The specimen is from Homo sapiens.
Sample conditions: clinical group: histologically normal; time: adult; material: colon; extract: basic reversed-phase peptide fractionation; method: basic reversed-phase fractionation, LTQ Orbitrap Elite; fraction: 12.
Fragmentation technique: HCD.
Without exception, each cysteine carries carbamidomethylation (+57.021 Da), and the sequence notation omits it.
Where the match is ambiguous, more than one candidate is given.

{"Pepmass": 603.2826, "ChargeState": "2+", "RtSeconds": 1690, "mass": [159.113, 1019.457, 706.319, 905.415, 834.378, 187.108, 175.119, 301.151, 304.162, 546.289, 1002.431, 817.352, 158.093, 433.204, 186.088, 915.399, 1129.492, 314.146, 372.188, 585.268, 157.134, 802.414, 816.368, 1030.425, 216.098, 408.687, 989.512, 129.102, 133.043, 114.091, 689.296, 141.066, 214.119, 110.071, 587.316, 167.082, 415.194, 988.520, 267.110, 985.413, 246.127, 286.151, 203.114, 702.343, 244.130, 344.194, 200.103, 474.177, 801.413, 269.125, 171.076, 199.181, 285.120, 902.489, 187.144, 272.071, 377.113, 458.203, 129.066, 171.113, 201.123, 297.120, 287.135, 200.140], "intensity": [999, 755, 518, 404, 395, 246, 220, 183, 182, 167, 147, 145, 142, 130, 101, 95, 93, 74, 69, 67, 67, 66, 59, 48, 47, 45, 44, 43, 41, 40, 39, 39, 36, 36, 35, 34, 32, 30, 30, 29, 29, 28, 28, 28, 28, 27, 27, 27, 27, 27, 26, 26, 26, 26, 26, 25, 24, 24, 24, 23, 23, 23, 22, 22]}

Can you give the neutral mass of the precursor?
Multiplying (m/z − 1.00728) by 2 gives a neutral mass of 1204.551 Da.

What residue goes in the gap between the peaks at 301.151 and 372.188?
The gap is 71.037, which matches alanine (A), residue mass 71.037.

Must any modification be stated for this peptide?
Modifications to report: none.

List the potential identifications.
SVNAQCIEER [confident]

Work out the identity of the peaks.
133.043 imm C(cam), 158.093 y1-NH3, 159.113 a2, 175.119 y1, 186.088 int. NA, 187.108 b2, 200.103 int. AQ, 214.119 int. VN, 286.151 y2-H2O, 287.135 y2-NH3, 301.151 b3, 304.162 y2, 314.146 int. NAQ, 344.194 a4, 372.188 b4, 408.687 y6-H2O^2+, 415.194 y3-H2O, 433.204 y3, 474.177 int. NAQC, 546.289 y4, 689.296 y5-NH3, 706.319 y5, 816.368 y6-H2O, 817.352 y6-NH3, 834.378 y6, 905.415 y7, 1002.431 y8-NH3, 1019.457 y8

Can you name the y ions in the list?
y1, y2, y3, y4, y5, y6, y7 and y8.